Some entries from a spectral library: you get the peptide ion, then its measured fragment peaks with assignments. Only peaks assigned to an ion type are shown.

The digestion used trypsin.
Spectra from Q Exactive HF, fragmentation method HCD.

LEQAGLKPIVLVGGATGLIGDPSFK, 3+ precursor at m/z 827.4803
171.113/48 (int. GL)
183.150/95 (int. PI-CO)
185.093/46 (int. PS)
185.165/61 (int. IV-CO)
199.181/60 (int. LI-CO)
211.145/84 (int. PI)
213.160/74 (int. IV)
215.140/109 (a2)
227.176/47 (int. LI)
230.114/165 (int. GAT)
242.150/45 (int. AGL)
243.134/105 (b2)
294.182/112 (y2)
310.213/79 (int. PIV)
327.204/89 (int. LVGG)
341.219/46 (int. GLIG)
371.193/108 (b3)
381.215/54 (y3)
423.297/46 (int. PIVL)
438.308/94 (int. KPIV)
442.230/90 (b4)
460.255/53 (y4-H2O)
478.267/999 (y4)
525.323/57 (b10++)
581.865/71 (b11++)
593.295/78 (y5)
612.338/139 (b6)
650.316/313 (y6)
763.401/246 (y7)
876.487/84 (y8)
933.506/268 (y9)
950.569/45 (b9)
1034.557/116 (y10)
1049.638/289 (b10)
1105.596/49 (y11)
1162.605/65 (y12)
1162.723/191 (b11)
1201.624/48 (y13-H2O)
1219.633/228 (y13)
1261.800/64 (b12)
1318.703/45 (y14)
Estimated confidence: 99%

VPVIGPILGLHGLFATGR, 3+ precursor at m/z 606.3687
169.134/931 (a2)
175.119/343 (y1)
197.129/999 (b2)
232.141/95 (y2)
268.166/272 (int. IGP)
284.197/413 (int. ILG)
296.197/215 (b3)
310.214/130 (int. PVI)
381.250/104 (int. IGPI)
429.734/165 (y8++)
514.785/95 (y10++)
551.293/134 (y5)
571.321/135 (y11++)
676.396/288 (y13++)
704.908/515 (y14++)
721.400/460 (y7)
761.454/342 (y15++)
858.458/568 (y8)
1028.562/521 (y10)
1141.643/163 (y11)
Estimated confidence: 99%